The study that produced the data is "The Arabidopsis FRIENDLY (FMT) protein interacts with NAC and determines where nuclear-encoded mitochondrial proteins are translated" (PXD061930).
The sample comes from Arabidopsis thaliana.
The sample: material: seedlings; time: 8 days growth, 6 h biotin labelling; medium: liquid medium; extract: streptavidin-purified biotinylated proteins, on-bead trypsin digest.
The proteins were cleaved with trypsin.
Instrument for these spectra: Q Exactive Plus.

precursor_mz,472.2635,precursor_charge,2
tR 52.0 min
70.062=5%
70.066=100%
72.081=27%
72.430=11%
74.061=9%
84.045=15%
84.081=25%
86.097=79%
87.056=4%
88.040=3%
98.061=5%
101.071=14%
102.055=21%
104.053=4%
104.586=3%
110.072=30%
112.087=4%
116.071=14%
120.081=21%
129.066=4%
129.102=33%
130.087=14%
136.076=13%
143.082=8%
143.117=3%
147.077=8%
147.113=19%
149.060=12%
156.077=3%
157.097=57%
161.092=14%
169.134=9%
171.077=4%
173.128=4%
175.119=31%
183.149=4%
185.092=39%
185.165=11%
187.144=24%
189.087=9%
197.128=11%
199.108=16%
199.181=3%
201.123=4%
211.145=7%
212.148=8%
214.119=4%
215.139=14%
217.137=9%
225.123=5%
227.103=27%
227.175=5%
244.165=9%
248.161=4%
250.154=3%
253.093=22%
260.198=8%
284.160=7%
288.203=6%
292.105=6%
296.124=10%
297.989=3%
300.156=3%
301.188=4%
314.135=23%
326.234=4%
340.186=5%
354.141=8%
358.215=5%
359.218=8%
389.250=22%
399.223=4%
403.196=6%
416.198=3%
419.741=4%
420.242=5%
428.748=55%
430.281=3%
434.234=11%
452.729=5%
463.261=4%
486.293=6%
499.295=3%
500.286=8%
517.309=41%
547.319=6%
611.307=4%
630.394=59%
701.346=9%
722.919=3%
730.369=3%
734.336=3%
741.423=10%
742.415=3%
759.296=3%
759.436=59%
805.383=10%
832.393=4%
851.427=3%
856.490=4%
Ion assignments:
y1: 175.119
y2: 288.203
y3: 389.250
y4: 517.309
y5: 630.394
y6: 759.436
y7: 856.490
y7^2: 428.748
b2: 185.092
b3: 314.135
y4-H2O: 499.295
y4-NH3: 500.286
y4-H2O^2: 250.154
y6-H2O: 741.423
y6-NH3: 742.415
y7-H2O^2: 419.741
b3-H2O: 296.124
a2: 157.097
precursor-H2O^2: 463.261
int. TI-CO: 187.144
int. TI-H2O: 197.128
int. PE-CO: 199.108
int. TI: 215.139
int. PE: 227.103
int. PEL: 340.186
P immonium: 70.066
T immonium: 74.061
E-H2O immonium: 84.045
L/I immonium: 86.097
Q immonium: 101.071
E immonium: 102.055
R-NH3 immonium: 112.087
Sequences that fit:
1. SPELQTIR (99%)
PTMs: none; Molecular formula: C40H70N12O14; Calculated mass: 942.5134 Da; Error: -1.1 ppm; Backbone bonds with an ion: 7 of 7; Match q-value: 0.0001; Measured neutral mass: 942.512 Da